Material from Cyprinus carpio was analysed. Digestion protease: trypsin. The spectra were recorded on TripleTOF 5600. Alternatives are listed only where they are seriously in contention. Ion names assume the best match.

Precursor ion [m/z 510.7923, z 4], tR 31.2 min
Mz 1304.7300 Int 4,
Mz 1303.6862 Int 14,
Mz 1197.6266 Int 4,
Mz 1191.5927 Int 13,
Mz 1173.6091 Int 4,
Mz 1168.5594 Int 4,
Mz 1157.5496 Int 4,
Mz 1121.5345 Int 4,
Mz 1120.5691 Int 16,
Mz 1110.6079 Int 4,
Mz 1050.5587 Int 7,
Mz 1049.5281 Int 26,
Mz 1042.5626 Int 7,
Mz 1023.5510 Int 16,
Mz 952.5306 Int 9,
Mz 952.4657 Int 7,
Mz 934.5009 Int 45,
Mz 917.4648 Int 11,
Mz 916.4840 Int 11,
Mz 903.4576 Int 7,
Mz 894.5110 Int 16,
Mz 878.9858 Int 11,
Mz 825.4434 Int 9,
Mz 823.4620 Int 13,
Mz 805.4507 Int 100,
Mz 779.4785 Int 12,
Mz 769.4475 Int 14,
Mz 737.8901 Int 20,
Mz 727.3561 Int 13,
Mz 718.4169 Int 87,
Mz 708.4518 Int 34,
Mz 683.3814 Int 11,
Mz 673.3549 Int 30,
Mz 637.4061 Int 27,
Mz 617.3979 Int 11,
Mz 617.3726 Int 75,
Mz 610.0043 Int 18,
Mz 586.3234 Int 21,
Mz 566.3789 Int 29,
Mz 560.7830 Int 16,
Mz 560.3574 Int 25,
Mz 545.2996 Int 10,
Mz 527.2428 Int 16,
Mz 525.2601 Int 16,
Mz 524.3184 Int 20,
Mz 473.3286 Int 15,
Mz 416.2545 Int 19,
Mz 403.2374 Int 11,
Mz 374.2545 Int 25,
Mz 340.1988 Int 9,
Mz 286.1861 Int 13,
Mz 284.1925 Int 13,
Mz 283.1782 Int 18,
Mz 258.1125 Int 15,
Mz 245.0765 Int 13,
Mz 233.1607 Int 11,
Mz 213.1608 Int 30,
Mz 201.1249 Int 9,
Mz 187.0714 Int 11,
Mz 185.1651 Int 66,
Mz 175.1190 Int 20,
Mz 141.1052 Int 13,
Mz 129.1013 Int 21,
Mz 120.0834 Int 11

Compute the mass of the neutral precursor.
2039.140 Da, obtained as 4 × (m/z − 1.00728).

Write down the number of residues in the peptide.
21 amino acid residues.

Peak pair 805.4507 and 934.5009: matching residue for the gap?
The match is glutamate (E): gap 129.0502, residue mass 129.0426.

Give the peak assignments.
175.12 [y1] | 374.25 [y3] | 473.33 [y4] | 560.36 [y5] | 617.37 [y6] | 718.42 [y7] | 805.45 [y8] | 403.24 [y8(2+)] | 934.50 [y9] | 1049.53 [y10] | 525.26 [y10(2+)] | 1120.57 [y11] | 560.78 [y11(2+)] | 1191.59 [y12] | 737.89 [y15(2+)] | 878.99 [y18(2+)] | 586.32 [y18(3+)] | 610.00 [y19(3+)] | 213.16 [b2] | 284.19 [b3] | 286.19 [y2-NH3] | 916.48 [y9-H2O] | 917.46 [y9-NH3] | 1173.61 [y12-H2O] | 1304.73 [b14-H2O] | 825.44 [b18-NH3(2+)] | 185.17 [a2] | 187.07 [internal AD] | 245.08 [internal DE] | 283.18 [internal PGK] | 340.20 [internal PGKG]

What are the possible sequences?
IVAPGKGILAADESTGSVAKR - 99%